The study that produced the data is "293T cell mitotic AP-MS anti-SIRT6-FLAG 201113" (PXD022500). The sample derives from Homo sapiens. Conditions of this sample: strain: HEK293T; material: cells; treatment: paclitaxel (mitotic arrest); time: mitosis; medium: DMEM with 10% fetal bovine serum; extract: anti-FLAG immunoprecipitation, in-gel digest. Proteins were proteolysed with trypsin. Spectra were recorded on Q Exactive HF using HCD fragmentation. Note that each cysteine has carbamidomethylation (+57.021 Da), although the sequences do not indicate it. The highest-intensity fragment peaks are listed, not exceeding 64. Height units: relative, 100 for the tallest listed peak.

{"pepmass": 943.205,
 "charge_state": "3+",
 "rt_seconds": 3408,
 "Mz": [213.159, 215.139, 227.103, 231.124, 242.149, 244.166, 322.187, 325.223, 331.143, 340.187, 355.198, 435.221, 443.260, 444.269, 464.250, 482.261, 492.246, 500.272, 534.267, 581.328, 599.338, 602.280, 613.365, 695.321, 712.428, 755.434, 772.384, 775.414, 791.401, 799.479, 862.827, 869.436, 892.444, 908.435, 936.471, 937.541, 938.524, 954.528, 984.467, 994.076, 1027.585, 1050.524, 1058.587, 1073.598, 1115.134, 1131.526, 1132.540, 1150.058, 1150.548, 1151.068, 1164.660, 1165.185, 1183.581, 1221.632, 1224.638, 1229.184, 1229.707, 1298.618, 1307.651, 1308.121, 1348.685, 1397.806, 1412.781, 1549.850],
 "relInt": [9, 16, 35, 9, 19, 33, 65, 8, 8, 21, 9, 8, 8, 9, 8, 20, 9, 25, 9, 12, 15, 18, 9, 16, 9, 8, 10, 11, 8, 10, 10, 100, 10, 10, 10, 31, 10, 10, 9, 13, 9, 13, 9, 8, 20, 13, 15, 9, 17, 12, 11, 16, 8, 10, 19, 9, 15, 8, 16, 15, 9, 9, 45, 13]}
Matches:
* EIKEVIELPVKHPELFEALGIAQPK - 0.99
Intensity explained: 39%; Cleavages seen: 12 of 24; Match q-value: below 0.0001; Protein: 26S proteasome regulatory subunit 8 (PSMC5, P62195); Residues: 160-184; Neutral mass: 2826.593 Da
Ion assignments:
215.14 → a2+
242.15 → internal ALG
244.17 → y2+
325.22 → internal PVK
340.19 → internal ELP
355.20 → y3-NH3+
443.26 → y4+
482.26 → b4-H2O+
500.27 → b4+
581.33 → b5-H2O+
599.34 → b5+
613.37 → y6+
712.43 → b6+
775.41 → y14++
937.54 → y17++
994.08 → y18++
1058.59 → y19++
1073.60 → y10+
1115.13 → y20++
1164.66 → y21++
1229.18 → y22++
1397.81 → b12-H2O+
1412.78 → y13+
1549.85 → y14+